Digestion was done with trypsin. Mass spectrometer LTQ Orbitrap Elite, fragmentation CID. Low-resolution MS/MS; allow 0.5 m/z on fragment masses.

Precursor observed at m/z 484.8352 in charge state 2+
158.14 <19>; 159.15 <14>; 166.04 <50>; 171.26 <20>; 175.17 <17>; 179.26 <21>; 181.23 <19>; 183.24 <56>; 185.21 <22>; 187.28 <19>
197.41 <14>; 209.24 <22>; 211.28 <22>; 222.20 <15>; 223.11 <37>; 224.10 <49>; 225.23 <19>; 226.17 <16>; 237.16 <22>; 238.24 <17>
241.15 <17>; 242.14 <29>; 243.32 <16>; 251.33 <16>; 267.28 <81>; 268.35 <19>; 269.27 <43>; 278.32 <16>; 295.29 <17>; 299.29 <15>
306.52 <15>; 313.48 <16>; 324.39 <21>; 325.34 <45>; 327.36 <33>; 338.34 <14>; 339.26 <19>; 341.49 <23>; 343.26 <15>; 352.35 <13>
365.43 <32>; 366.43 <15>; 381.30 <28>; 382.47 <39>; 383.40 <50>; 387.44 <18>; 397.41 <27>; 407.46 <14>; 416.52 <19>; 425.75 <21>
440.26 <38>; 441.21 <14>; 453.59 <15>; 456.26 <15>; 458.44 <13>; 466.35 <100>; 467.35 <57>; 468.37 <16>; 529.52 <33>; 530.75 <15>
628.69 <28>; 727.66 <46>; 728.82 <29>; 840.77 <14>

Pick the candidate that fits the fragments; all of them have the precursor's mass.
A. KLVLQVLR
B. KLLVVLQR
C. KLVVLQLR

C fits best. For the b and y ions, the match counts are 8 for A, 6 for B and 10 for C.

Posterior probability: 98%
Interpreted peaks: {"175.17": "y1+", "313.48": "a3+", "324.39": "b3-NH3+", "341.49": "b3+", "416.52": "y3+", "529.52": "y4+", "628.69": "y5+", "727.66": "y6+", "840.77": "y7+"}